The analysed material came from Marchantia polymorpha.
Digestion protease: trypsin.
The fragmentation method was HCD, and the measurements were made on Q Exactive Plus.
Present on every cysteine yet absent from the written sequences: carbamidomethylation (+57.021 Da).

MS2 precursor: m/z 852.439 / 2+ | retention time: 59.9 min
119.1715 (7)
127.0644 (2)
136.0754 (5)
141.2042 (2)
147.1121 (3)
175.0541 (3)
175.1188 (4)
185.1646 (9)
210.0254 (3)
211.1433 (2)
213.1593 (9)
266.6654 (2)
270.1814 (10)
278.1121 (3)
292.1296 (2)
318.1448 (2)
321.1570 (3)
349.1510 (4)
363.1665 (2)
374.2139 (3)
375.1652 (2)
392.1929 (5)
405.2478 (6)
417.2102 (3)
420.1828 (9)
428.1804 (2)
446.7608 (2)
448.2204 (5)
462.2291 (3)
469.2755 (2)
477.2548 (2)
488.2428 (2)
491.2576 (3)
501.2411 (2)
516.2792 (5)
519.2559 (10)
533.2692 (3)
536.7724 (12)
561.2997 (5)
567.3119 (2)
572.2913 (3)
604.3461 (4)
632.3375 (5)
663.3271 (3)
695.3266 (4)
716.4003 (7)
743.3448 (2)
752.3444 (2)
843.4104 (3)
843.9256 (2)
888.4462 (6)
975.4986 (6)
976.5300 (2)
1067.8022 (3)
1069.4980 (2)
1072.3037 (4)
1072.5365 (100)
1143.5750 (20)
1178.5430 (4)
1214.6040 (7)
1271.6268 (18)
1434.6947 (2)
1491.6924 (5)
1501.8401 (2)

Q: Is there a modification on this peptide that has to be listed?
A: No.

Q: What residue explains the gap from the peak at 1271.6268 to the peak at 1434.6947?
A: A difference of 163.0679 is observed; it matches tyrosine (Y), residue mass 163.0633.

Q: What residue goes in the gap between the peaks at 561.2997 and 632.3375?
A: The difference is 71.0378, which corresponds to alanine (A), residue mass 71.0371.

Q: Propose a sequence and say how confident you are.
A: VIGYGAAPSGDVSGVAQR (confidence 99%)

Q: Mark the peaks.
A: [(136.0754, "imm(Y)"), (175.1188, "y1"), (185.1646, "a2"), (213.1593, "b2"), (270.1814, "b3"), (278.1121, "internal GYG"), (292.1296, "internal YGA"), (349.1510, "internal GYGA"), (363.1665, "internal YGAA"), (374.2139, "y3"), (488.2428, "y10^2"), (536.7724, "y11^2"), (561.2997, "b6"), (572.2913, "y12^2"), (604.3461, "a7"), (632.3375, "b7"), (716.4003, "y7"), (843.9256, "prec-NH3^2"), (888.4462, "y9"), (975.4986, "y10"), (1072.5365, "y11"), (1143.5750, "y12"), (1214.6040, "y13"), (1271.6268, "y14"), (1434.6947, "y15"), (1491.6924, "y16")]

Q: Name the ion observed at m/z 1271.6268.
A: Assignment for m/z 1271.6268: y14, i.e. the last 14 residues (GAAPSGDVSGVAQR), charge 1+.

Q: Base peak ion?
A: Identity of m/z 1072.5365: y11 - the last 11 residues (PSGDVSGVAQR), charge 1+.

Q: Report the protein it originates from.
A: 4-coumarate--CoA ligase (AXG93_219s1020, A0A176WHW4), residues 313 to 330 (other genes whose proteins hold it: 1).

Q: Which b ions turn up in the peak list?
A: b2, b3, b6 and b7.